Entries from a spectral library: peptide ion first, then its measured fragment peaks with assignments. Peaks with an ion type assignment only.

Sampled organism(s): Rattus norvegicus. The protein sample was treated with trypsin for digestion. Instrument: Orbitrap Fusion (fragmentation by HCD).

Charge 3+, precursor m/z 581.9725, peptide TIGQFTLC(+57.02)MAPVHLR
> 110.071 = 4 imm H
> 120.081 = 12 imm F
> 133.042 = 8 imm C(cam)
> 143.118 = 6 int(IG-CO)
> 158.093 = 2 y1-NH3+
> 171.113 = 4 int(IG)
> 175.119 = 7 y1+
> 186.087 = 18 int(GQ)
> 187.144 = 100 a2+
> 197.128 = 3 b2-H2O+
> 215.139 = 20 b2+
> 221.129 = 2 int(FT-CO)
> 231.112 = 3 int(FT-H2O)
> 249.124 = 5 int(FT)
> 272.161 = 2 b3+
> 288.204 = 5 y2+
> 299.171 = 4 int(IGQ)
> 311.195 = 7 y5++
> 333.157 = 4 int(GQF)
> 425.261 = 5 y3+
> 434.205 = 4 int(GQFT)
> 492.249 = 6 y8++
> 524.331 = 2 y4+
> 529.275 = 4 b5-H2O+
> 548.797 = 3 y9++
> 599.310 = 2 y10++
> 621.383 = 46 y5+
> 672.847 = 6 y11++
> 692.419 = 23 y6+
> 727.877 = 2 y12-H2O++
> 728.379 = 2 y12-H2O++ isotope
> 765.388 = 9 y13++
> 823.460 = 19 y7+
> 983.488 = 32 y8+
> 1096.582 = 14 y9+
> 1197.624 = 9 y10+
> 1344.690 = 5 y11+
Conf.: 99%

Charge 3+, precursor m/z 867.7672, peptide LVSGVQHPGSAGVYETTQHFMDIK
> 110.071 = 12 imm H
> 129.102 = 33 y1-H2O+
> 130.086 = 16 y1-NH3+
> 136.076 = 33 imm Y
> 147.113 = 49 y1+
> 185.165 = 90 a2+
> 213.160 = 39 b2+
> 235.120 = 6 int(HP)
> 242.186 = 12 y2-H2O+
> 244.130 = 11 int(VSG)
> 260.197 = 95 y2+
> 293.114 = 8 int(YE)
> 357.214 = 11 b4+
> 372.191 = 5 int(SGVQ)
> 375.225 = 9 y3+
> 428.289 = 9 a5+
> 456.278 = 6 b5+
> 469.241 = 6 int(PGSAGV)
> 506.265 = 14 y4+
> 545.786 = 13 b12++
> 560.776 = 10 y9++
> 584.340 = 7 b6+
> 653.335 = 17 y5+
> 693.405 = 14 a7+
> 706.831 = 12 y11++
> 721.400 = 36 b7+
> 782.884 = 8 b16-H2O++
> 790.388 = 28 y6+
> 797.053 = 26 y22+++
> 862.092 = 16 parent-NH3+++
> 901.432 = 8 y7-NH3+
> 918.453 = 15 y7+
> 931.933 = 8 y17-H2O++
> 940.947 = 51 y17++
> 1000.967 = 11 y18-NH3++
> 1009.469 = 24 y18++
> 1019.493 = 21 y8+
> 1064.494 = 7 y19-H2O++
> 1064.990 = 17 y19-NH3++
> 1065.485 = 28 y19-NH3++ isotope
> 1073.504 = 10 y19++
> 1090.565 = 20 b12+
> 1114.035 = 8 b21++
> 1120.545 = 34 y9+
> 1163.044 = 8 b22-NH3++
> 1171.551 = 76 b22++
> 1186.558 = 17 y22-NH3++
> 1195.064 = 61 y22++
> 1195.566 = 100 y22++ isotope
> 1249.595 = 20 y10+
> 1481.736 = 7 b15+
Conf.: 99%

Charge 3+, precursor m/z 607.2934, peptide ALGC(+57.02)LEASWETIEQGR
> 133.043 = 4 imm C(cam)
> 157.133 = 43 a2+
> 158.092 = 3 y1-NH3+
> 159.075 = 5 int(AS)
> 159.091 = 62 imm W
> 175.119 = 10 y1+
> 185.128 = 14 b2+
> 187.144 = 21 int(TI-CO)
> 215.139 = 8 int(TI)
> 218.059 = 12 int(GC(+57.02))
> 232.141 = 12 y2+
> 243.134 = 11 int(LE)
> 246.125 = 8 int(SW-CO)
> 274.119 = 9 int(SW)
> 301.667 = 5 y5++
> 314.170 = 6 int(LEA)
> 316.131 = 4 int(WE)
> 331.144 = 6 int(LGC(+57.02))
> 343.176 = 3 y3-NH3+
> 360.198 = 34 y3+
> 374.186 = 7 a4+
> 402.181 = 5 b4+
> 403.163 = 7 int(C(+57.02)LE)
> 460.186 = 7 int(GC(+57.02)LE)
> 471.231 = 9 y4-H2O+
> 472.217 = 4 y4-NH3+
> 474.204 = 5 int(C(+57.02)LEA)
> 487.267 = 4 a5+
> 489.241 = 92 y4+
> 515.263 = 4 b5+
> 544.759 = 3 y9-NH3++
> 602.327 = 44 y5+
> 616.309 = 5 a6+
> 644.305 = 10 b6+
> 685.361 = 4 y6-H2O+
> 697.329 = 3 b7-H2O+
> 703.371 = 100 y6+
> 715.341 = 9 b7+
> 784.367 = 8 b8-H2O+
> 802.374 = 10 b8+
> 814.405 = 20 y7-H2O+
> 832.416 = 39 y7+
> 970.457 = 6 b9-H2O+
> 988.456 = 4 b9+
> 1000.481 = 7 y8-H2O+
> 1018.495 = 10 y8+
> 1087.511 = 6 y9-H2O+
> 1105.542 = 6 y9+
> 1158.560 = 7 y10-H2O+
> 1176.564 = 4 y10+
Conf.: 99%

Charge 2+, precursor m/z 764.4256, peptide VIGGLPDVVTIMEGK
> 129.103 = 2 y1-H2O+
> 147.113 = 3 y1+
> 171.113 = 2 int(IG)
> 185.165 = 46 a2+
> 187.108 = 3 y2-NH3+
> 204.134 = 4 y2+
> 213.088 = 3 int(PD)
> 213.160 = 19 b2+
> 228.134 = 15 int(IGG)
> 270.182 = 2 b3+
> 299.208 = 9 a4+
> 312.156 = 5 int(PDV)
> 327.203 = 36 b4+
> 341.219 = 9 int(IGGL)
> 411.223 = 5 int(PDVV)
> 412.292 = 15 a5+
> 440.286 = 7 b5+
> 464.218 = 7 y4+
> 512.268 = 3 int(PDVVT)
> 544.786 = 15 y10++
> 577.303 = 6 y5+
> 625.354 = 3 int(PDVVTI)
> 678.348 = 14 y6+
> 777.418 = 8 y7+
> 876.488 = 4 y8+
> 991.518 = 4 y9+
> 1070.551 = 3 y10-H2O+
> 1088.565 = 100 y10+
> 1201.651 = 4 y11+
> 1258.677 = 3 y12+
> 1315.693 = 36 y13+
Conf.: 99%